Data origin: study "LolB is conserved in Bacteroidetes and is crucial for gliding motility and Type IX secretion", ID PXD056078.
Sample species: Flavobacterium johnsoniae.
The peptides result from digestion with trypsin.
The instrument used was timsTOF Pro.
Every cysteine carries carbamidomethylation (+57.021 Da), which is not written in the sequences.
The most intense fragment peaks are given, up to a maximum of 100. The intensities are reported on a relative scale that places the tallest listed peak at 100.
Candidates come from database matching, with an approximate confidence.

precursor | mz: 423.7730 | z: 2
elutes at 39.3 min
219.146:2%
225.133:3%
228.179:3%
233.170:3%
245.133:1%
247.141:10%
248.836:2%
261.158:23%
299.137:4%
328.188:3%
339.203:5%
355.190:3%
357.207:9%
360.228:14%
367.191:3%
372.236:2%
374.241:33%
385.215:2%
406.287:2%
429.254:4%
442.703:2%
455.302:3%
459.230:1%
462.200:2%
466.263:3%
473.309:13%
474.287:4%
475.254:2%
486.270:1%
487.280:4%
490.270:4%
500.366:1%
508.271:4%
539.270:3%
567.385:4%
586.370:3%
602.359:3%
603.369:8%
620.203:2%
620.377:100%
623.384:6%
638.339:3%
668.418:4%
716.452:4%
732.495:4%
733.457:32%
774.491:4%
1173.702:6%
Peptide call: ILFVLNK
Match confidence: 99%
PTMs: none | Molecular formula: C42H71N9O9 | Theoretical neutral mass: 845.5375 Da | Backbone bonds with an ion: 5 of 6 | Protein's organism: Flavobacterium johnsoniae | Precursor neutral mass: 845.531 Da
Matched peaks:
m/z 620.38: y5
m/z 374.24: b3
m/z 733.46: y6
m/z 261.16: y2
m/z 360.23: internal LFV
m/z 473.31: b4
m/z 247.14: internal FV
m/z 357.21: y3-NH3
m/z 455.30: b4-H2O
m/z 219.15: internal FV-CO